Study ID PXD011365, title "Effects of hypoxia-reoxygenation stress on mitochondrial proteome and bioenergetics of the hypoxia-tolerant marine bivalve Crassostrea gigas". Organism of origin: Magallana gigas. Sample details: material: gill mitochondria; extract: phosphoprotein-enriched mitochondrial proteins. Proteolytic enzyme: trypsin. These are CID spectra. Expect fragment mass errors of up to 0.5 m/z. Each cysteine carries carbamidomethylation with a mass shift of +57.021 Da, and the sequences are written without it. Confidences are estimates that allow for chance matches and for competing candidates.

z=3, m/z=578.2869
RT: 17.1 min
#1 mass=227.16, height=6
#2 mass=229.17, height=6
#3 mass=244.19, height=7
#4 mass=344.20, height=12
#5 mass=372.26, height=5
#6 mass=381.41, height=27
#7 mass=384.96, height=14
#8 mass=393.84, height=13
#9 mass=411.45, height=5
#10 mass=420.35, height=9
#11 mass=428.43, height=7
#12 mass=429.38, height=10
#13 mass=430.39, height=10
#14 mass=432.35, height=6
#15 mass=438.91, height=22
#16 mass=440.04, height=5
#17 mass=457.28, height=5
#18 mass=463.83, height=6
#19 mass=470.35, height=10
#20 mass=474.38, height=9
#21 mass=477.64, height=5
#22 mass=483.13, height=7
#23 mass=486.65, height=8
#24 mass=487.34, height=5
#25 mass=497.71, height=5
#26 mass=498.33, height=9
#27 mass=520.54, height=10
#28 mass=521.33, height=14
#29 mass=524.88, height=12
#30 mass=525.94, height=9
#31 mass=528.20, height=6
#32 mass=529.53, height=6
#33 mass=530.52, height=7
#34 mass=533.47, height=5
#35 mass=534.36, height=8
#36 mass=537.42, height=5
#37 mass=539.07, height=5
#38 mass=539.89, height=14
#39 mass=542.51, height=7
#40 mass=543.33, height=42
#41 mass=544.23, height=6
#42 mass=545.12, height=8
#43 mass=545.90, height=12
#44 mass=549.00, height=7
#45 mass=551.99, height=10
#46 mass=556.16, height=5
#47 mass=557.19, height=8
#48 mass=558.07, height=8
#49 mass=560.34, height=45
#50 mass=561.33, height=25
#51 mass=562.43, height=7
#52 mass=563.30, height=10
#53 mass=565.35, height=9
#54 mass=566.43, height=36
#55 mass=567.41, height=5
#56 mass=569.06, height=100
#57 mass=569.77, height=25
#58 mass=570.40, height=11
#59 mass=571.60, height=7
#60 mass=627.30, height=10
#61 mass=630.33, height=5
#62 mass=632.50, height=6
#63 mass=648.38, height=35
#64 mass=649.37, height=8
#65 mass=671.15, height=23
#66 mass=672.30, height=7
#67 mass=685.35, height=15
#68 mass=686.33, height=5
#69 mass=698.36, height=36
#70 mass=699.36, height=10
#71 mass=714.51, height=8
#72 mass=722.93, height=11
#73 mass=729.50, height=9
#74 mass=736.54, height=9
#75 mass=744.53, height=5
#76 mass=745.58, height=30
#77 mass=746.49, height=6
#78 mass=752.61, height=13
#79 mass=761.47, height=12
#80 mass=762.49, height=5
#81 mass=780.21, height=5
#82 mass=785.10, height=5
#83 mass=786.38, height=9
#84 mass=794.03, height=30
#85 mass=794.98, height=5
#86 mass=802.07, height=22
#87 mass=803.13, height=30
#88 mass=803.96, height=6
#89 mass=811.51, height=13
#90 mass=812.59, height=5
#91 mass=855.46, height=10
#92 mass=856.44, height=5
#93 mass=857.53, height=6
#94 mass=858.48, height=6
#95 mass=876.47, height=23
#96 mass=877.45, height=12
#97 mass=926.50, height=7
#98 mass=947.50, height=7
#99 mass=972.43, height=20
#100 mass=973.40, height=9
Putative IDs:
- SRPESQTADLSEREK (confidence 99%)
Molecular formula: C69H117N23O29
Calculated mass: 1731.8388 Da
Precursor error: +0.1 ppm
Fragment annotation:
432.35 y3
561.33 y4
648.38 y5
761.47 y6
381.41 y6(2+)
876.47 y7
438.91 y7(2+)
947.50 y8
474.38 y8(2+)
524.88 y9(2+)
632.50 y11(2+)
745.58 y13(2+)
244.19 b2
470.35 b4
685.35 b6
786.38 b7
393.84 b7(2+)
857.53 b8
429.38 b8(2+)
972.43 b9
543.33 b10(2+)
729.50 b13(2+)
794.03 b14(2+)
630.33 y5-H2O
227.16 b2-NH3
420.35 b8-H2O(2+)
486.65 b9(2+) or b13(3+)
562.43 y4 iso1
649.37 y5 iso1
686.33 b6 iso1
762.49 y6 iso1
877.45 y7 iso1
973.40 b9 iso1